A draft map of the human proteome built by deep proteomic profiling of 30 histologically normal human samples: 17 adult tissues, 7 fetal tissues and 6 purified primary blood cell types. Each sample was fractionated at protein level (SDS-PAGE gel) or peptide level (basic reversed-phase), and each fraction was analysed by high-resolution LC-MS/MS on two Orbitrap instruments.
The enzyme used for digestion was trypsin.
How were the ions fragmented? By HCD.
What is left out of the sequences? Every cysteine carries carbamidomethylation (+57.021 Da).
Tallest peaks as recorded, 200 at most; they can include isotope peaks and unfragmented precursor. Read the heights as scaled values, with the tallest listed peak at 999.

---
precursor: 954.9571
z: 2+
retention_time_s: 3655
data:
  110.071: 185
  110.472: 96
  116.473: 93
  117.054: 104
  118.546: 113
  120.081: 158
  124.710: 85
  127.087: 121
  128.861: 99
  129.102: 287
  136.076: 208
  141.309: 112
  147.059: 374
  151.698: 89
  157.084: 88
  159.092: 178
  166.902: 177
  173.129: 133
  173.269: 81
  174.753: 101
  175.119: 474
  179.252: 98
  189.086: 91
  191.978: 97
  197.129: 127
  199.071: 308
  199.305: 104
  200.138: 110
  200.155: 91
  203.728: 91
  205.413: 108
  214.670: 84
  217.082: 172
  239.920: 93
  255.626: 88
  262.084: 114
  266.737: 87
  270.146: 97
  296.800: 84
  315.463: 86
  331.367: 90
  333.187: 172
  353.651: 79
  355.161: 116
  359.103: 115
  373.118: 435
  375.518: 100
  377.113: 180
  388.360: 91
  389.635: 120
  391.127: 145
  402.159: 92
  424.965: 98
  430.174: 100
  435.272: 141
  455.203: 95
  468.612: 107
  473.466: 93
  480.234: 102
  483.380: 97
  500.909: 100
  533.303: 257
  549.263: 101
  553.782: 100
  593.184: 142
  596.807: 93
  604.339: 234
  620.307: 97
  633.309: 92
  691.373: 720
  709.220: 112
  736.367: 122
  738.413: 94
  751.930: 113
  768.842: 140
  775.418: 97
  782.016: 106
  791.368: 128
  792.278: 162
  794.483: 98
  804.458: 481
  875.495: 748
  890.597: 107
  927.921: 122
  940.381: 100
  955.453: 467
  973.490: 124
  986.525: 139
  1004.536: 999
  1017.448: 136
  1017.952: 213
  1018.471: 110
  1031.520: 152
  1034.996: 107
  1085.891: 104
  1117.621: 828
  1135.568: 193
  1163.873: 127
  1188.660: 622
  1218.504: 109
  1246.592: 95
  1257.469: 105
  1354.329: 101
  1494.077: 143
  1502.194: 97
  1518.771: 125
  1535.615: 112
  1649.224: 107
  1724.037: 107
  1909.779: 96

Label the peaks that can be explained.
* 1004.536 = y10+
* 1117.621 = y11+
* 875.495 = y9+
* 691.373 = y7+
* 1188.660 = y12+
* 804.458 = y8+
* 175.119 = y1+
* 373.118 = b3-H2O+
* 533.303 = y5+
* 604.339 = y6+
* 333.187 = y3+
* 792.278 = b7+
* 391.127 = b3+
* 593.184 = b5+
* 986.525 = y10-H2O+
* 1518.771 = y15+
* 402.159 = internal SDQA

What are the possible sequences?
1) (carb)-DTMSDQALEALSASLGTR | high

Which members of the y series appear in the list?
y1, y3, y5, y6, y7, y8, y9, y10, y11, y12 and y15.

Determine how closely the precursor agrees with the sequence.
The calculated m/z equals 954.9520; accordingly, the error equals +5.3 ppm.